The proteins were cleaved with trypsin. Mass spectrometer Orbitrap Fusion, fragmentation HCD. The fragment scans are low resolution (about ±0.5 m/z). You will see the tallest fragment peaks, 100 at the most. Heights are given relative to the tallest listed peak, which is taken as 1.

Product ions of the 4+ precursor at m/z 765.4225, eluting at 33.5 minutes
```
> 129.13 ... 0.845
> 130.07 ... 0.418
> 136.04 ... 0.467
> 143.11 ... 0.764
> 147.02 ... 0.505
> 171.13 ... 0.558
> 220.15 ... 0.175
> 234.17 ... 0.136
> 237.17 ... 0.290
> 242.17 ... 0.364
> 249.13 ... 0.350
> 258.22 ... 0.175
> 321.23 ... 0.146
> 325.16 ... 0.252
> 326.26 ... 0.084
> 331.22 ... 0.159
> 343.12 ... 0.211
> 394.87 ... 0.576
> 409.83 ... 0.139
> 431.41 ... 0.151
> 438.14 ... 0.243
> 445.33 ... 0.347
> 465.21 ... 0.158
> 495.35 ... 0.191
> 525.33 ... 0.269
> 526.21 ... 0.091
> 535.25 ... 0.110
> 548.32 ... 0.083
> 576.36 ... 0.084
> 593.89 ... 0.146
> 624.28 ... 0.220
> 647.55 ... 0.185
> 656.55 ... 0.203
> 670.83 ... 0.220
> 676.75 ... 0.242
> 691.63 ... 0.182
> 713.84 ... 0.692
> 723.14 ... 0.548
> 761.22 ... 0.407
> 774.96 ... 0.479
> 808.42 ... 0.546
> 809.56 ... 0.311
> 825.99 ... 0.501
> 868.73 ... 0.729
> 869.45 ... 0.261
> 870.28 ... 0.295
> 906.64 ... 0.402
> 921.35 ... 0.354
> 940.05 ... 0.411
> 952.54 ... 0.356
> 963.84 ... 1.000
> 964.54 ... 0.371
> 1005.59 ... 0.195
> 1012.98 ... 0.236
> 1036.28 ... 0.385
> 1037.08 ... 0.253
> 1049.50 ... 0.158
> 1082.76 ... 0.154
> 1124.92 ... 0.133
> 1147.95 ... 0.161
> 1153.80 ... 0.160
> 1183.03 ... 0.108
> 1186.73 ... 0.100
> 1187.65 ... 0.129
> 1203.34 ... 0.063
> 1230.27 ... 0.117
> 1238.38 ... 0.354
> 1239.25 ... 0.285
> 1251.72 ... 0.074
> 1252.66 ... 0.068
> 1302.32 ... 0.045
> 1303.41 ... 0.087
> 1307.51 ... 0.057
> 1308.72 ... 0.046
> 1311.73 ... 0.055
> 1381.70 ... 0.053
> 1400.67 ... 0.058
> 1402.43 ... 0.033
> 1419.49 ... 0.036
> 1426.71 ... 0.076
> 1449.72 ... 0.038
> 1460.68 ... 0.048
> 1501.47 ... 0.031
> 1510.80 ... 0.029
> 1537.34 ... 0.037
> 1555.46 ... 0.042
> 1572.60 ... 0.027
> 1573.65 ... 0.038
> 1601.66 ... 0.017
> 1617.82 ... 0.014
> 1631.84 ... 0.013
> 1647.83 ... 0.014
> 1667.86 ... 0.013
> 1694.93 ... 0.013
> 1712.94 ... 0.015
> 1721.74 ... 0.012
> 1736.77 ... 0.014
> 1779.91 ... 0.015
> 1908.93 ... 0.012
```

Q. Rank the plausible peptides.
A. AVATIKPAHVLQEKEEQHQIAIVSYQK (confidence 99%)

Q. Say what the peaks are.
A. 129.13 -> y1-H2O+, 136.04 -> immonium Y, 143.11 -> a2+, 147.02 -> y1+, 171.13 -> b2+, 242.17 -> b3+, 258.22 -> y2-NH3+, 325.16 -> b4-H2O+, 343.12 -> b4+, 438.14 -> y3+, 445.33 -> b9++, 525.33 -> y4+ or y9++, 593.89 -> y10++, 624.28 -> y5+, 670.83 -> b18+++ or b13-H2O++, 761.22 -> parent-H2O++++, 774.96 -> b21+++, 808.42 -> y7+, 809.56 -> y7+ isotope, 825.99 -> y21+++, 868.73 -> y22+++, 906.64 -> y15-H2O++ or y23+++, 921.35 -> y8+, 940.05 -> y24+++, 963.84 -> y25+++, 1005.59 -> b18++, 1036.28 -> y17++, 1049.50 -> y9+, 1186.73 -> y10+, 1238.38 -> y21++, 1426.71 -> y12-NH3+, 1572.60 -> y13+

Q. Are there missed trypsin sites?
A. The missed-cleavage count is 1, with no cut after K14.

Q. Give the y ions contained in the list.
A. y1, y3, y5, y7, y8, y9, y10, y13, y17, y21, y22, y24 and y25.

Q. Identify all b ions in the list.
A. b2, b3, b4, b9, b18 and b21.